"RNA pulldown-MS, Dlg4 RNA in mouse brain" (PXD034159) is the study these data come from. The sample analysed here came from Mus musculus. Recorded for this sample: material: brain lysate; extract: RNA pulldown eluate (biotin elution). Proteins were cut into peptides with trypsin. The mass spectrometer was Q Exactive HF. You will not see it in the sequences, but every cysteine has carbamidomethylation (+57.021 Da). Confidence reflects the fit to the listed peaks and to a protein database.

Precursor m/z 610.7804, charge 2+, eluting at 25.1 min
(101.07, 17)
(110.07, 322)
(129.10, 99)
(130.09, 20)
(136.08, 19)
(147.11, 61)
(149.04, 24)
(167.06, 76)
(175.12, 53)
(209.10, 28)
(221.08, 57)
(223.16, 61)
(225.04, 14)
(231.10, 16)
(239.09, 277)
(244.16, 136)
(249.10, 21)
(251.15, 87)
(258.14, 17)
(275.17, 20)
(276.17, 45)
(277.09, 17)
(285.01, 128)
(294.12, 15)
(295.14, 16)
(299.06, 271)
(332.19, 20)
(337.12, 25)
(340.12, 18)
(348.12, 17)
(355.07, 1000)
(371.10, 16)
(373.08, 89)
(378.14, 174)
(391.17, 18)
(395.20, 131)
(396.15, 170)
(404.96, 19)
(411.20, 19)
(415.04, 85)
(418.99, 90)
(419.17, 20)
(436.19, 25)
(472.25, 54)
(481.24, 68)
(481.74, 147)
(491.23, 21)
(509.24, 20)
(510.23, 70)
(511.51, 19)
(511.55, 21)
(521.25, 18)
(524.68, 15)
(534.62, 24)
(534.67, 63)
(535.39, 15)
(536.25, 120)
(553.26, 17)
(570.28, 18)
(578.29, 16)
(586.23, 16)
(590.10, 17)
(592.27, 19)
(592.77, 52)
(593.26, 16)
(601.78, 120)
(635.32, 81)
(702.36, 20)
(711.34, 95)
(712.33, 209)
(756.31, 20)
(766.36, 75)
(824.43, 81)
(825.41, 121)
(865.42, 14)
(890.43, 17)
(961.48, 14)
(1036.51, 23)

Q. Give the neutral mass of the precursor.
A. The m/z less the proton mass (1.00728), all multiplied by 2, is 1219.546 Da.

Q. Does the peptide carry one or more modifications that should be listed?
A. Yes. Reportable: deamidation on N7.

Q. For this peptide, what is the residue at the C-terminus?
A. R (arginine).

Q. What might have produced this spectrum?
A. {"EEHLTTN[Deamidated]GYR": "99%"}

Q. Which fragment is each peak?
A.
175.12: y1 +R
395.20: y3 +GY
510.23: y4 +N[Deamidated]
712.33: y6 +TT
825.41: y7 +L
481.74: y8(2+) +H
396.15: b3 +EEH
509.24: b4 +L
593.26: y5-H2O
378.14: b3-H2O
491.23: b4-H2O
592.27: b5-H2O
231.10: a2
481.24: a4
110.07: imm H
136.08: imm Y

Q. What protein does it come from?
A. Sortilin (Sort1, Q6PHU5), residues 705 to 714.

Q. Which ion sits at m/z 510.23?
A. m/z 510.23 corresponds to y4, i.e. the last 4 residues (NGYR), charge 1+.

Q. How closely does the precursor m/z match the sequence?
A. The m/z calculates to 610.7807, so the error is -0.6 ppm.